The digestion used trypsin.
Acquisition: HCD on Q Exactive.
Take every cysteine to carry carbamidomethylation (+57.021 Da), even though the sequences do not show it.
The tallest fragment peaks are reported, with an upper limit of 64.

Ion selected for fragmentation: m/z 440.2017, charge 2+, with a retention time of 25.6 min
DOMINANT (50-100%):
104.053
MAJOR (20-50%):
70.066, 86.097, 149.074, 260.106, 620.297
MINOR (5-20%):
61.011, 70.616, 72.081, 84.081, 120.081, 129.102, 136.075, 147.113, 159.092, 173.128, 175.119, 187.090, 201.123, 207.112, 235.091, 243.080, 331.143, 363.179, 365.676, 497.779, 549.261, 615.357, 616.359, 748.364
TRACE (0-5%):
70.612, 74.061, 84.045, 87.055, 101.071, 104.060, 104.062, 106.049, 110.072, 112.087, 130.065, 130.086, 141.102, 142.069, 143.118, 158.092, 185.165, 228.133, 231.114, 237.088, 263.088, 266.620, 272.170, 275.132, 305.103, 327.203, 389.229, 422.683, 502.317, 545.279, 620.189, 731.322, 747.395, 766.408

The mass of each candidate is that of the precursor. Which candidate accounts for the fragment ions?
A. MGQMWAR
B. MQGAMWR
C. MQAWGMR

(C)

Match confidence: 99%
Peak labels: imm. M 104.053, y5+ 620.297, b2+ 260.106, y1+ 175.119, y3+ 363.179, y4+ 549.261, b2-NH3+ 243.080, imm. W 159.092, b3+ 331.143, y6+ 748.364, imm. Q 101.071, imm. Q-NH3 84.045, y6-NH3+ 731.322, y4++ 275.132, y4-NH3++ 266.620, y1-NH3+ 158.092, imm. R-NH3 112.087